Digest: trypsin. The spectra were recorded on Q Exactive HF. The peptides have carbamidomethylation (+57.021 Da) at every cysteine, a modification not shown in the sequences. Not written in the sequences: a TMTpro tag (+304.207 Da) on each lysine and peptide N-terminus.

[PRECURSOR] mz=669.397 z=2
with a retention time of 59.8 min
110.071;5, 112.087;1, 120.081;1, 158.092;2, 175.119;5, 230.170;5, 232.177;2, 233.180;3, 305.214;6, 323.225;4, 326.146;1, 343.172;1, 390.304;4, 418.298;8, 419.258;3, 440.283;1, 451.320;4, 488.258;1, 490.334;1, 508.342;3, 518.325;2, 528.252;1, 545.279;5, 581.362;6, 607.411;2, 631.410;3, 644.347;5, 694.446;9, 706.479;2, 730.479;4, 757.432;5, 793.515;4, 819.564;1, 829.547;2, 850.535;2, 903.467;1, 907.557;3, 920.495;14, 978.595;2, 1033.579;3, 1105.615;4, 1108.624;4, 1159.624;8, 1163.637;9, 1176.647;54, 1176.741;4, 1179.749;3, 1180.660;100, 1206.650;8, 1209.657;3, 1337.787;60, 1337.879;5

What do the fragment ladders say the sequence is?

Precursor: m/z 669.397; charge: 2+; neutral mass: 1336.779 Da.

y ladder, read from the C-terminal end, beginning with water plus a proton (19.018):
y1 175.119: +156.101 = R
y? 488.258: +313.139 = an unread stretch
y? 545.279: +57.021 = G
y? 644.347: +99.068 = V
y? 757.432: +113.085 = L/I
y? 920.495: +163.063 = Y
From the last y ion to the whole peptide (MH+): 417.29 = L/I with the terminal +304.21

b ions in order from the N-terminus, measured from a proton (1.007):
b1 418.298: +417.291 = L/I with the terminal +304.21
b2 581.362: +163.064 = Y
b3 694.446: +113.084 = L/I
b4 793.515: +99.069 = V
b5 850.535: +57.020 = G
b6 907.557: +57.022 = G
b7 978.595: +71.038 = A
What is left from the last b ion to MH+ less water: 341.18 = an unread stretch

Given the precursor mass, the b ion at 978.595 and the y ion at 175.119 break bonds that are 185.08 apart: a gap that may be A + N, or G + Q (this step gives no order)

From these steps alone: LYLVGGA{185.08}R. Read L as L or I.

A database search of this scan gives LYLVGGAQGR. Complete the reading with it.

QG weighs 185.080, for the gap of 185.08.
Its calculated mass is 1336.779 Da, and the precursor gives 1336.779.

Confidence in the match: firm
Ion assignments:
- 1337.787: precursor
- 920.495: y9
- 694.446: b3
- 418.298: b1
- 581.362: b2
- 305.214: cleaved tag
- 757.432: y8
- 545.279: y6
- 175.119: y1
- 644.347: y7
- 793.515: b4
- 390.304: a1
- 907.557: b6
- 978.595: b7
- 850.535: b5
- 158.092: y1-NH3
- 528.252: y6-NH3
- 488.258: y5
- 903.467: y9-NH3
- 343.172: y3-NH3
- 112.087: imm. R-NH3